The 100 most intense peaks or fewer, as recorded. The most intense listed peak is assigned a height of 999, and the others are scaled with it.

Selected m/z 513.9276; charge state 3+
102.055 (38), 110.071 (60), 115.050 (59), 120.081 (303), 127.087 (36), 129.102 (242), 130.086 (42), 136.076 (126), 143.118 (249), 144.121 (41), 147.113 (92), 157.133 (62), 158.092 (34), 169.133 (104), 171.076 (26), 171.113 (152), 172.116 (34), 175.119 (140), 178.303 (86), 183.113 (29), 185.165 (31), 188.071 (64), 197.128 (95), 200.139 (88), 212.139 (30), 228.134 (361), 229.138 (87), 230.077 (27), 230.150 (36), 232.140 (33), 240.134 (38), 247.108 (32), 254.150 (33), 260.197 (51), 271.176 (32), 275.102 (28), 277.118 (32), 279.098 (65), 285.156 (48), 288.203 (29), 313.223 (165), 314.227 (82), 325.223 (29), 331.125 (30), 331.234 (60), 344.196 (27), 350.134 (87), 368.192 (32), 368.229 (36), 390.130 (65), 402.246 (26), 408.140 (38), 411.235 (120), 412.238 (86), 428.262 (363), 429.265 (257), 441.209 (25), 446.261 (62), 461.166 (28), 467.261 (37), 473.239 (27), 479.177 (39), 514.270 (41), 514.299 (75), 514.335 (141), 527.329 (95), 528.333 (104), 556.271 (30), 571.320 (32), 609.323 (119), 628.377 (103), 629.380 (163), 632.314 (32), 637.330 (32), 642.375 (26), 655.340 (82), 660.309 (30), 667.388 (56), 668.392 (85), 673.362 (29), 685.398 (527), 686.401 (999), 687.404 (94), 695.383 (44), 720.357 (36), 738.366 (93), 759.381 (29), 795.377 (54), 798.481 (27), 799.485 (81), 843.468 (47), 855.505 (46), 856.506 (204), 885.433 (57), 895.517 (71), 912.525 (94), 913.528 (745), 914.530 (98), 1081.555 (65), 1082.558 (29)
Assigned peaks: 102.055 [imm(E)]; 115.050 [b_2]; 120.081 [imm(F)]; 129.102 [y_1-18]; 130.086 [y_1-17]; 136.076 [imm(Y)]; 147.113 [y_1]; 230.077 [b_3]; 260.197 [y_2]; 313.223 [y_3-18]; 314.227 [y_3-18 iso1]; 331.125 [b_4]; 331.234 [y_3]; 441.209 [b_5-18]; 446.261 [y_4]; 556.271 [b_6]; 609.323 [y_5]; 637.330 [b_7-18]; 655.340 [b_7]; 720.357 [y_6-18]; 738.366 [y_6]; 885.433 [y_7]; 1081.555 [y_9]; 1082.558 [y_9 iso1]
Top candidate: GGDTKPVFEYDAIK [99%]
PTMs: none
Precursor error: -0.5 ppm
Share of listed intensity explained: 20%
Bonds covered: 12 of 13
Measured neutral mass: 1538.761 Da
Stretches of unproven order: none

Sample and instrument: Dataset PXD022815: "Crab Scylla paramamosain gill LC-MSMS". Origin (species): Scylla paramamosain. Digestion enzyme: trypsin. The fragmentation method was HCD, and the measurements were made on Orbitrap Fusion Lumos.